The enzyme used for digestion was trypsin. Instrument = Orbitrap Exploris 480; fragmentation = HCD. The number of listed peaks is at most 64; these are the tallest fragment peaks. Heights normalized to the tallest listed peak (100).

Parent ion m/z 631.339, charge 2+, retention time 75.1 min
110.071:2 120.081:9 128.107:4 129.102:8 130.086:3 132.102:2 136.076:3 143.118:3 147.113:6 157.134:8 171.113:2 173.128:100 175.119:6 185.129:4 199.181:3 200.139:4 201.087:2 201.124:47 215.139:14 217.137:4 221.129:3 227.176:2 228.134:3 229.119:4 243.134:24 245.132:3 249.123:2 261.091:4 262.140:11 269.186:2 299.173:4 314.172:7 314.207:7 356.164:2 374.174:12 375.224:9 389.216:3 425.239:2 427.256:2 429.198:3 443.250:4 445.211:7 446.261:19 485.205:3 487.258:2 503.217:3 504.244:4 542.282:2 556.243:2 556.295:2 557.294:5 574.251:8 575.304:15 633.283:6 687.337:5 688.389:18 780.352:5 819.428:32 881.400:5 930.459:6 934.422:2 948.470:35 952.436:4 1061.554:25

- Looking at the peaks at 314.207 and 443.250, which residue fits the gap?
  Gap 129.043: glutamate (E), residue mass 129.043.

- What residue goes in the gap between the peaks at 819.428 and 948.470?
  A residue mass of 129.043, that of glutamate (E), matches the observed gap of 129.042.

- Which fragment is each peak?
  * 147.113 = y1
* 262.140 = y2
* 375.224 = y3
* 446.261 = y4
* 575.304 = y5
* 688.389 = y6
* 819.428 = y7
* 948.470 = y8
* 1061.554 = y9
* 201.124 = b2
* 314.207 = b3
* 443.250 = b4
* 129.102 = y1-18
* 130.086 = y1-17
* 557.294 = y5-18
* 930.459 = y8-18
* 425.239 = b4-18
* 173.128 = a2
* 157.134 = AL-28 internal
* 185.129 = AL internal
* 199.181 = II-28 internal
* 201.087 = EA internal
* 215.139 = IE-28 internal
* 217.137 = MI-28 internal
* 227.176 = II internal
* 229.119 = LD internal
* 243.134 = IE internal
* 245.132 = MI internal
* 261.091 = EM internal
* 314.172 = IEA internal
* 356.164 = IEM-18 internal
* 374.174 = IEM internal
* 427.256 = IEAL internal
* 429.198 = EALD internal
* 445.211 = MIEA internal
* 487.258 = IIEM internal
* 503.217 = EMIE internal

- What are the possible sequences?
  SIIEMIEALDK - near certain

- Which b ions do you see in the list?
  b2, b3 and b4.

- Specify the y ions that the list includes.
  y1, y2, y3, y4, y5, y6, y7, y8 and y9.

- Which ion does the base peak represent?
  The ion a2 accounts for m/z 173.128: the first 2 residues (SI), charge 1+, minus CO.